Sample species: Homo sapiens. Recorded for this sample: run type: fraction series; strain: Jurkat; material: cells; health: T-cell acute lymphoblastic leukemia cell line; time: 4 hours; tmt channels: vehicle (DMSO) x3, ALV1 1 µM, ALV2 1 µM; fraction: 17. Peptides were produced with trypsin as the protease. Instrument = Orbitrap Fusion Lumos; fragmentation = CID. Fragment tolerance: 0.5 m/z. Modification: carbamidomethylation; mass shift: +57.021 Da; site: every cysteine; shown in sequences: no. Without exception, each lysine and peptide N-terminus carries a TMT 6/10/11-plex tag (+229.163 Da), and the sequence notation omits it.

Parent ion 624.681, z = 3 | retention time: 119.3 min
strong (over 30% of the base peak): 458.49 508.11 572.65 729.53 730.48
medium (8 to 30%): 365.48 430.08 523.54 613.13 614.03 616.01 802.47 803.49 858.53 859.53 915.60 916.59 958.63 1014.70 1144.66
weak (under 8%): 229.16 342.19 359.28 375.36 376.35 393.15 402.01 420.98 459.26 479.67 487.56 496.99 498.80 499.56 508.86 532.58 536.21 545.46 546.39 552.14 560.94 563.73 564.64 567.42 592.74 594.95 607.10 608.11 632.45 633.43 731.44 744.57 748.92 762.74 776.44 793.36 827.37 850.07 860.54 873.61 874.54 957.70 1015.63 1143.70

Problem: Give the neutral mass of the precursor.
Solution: With 1.00728 as the proton mass, (m/z − 1.00728) × 3 = 1871.021 Da.

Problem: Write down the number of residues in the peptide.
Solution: Residue count: 15.

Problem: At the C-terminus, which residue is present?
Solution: R, that is, arginine.

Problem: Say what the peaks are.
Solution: 359.28 y3, 365.48 y7^2+, 430.08 y8^2+, 458.49 y4, 508.11 b7^2+, 545.46 y5, 546.39 y5 isotope, 572.65 b8^2+, 632.45 y6, 729.53 y7, 802.47 b5, 858.53 y8, 915.60 b6, 957.70 y9, 1014.70 b7, 1015.63 b7 isotope, 1143.70 b8

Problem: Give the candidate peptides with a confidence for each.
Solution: ISENELVEPSSVALR
Est. probability: 99%
Alternatives: none

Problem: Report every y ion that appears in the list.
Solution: y3, y4, y5, y6, y7, y8 and y9.

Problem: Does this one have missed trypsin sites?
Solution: Count: 0.

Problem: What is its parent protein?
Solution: E3 ubiquitin-protein ligase RNF6 (RNF6, Q9Y252), residues 467 to 481.

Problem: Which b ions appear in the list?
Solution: b5, b6, b7 and b8.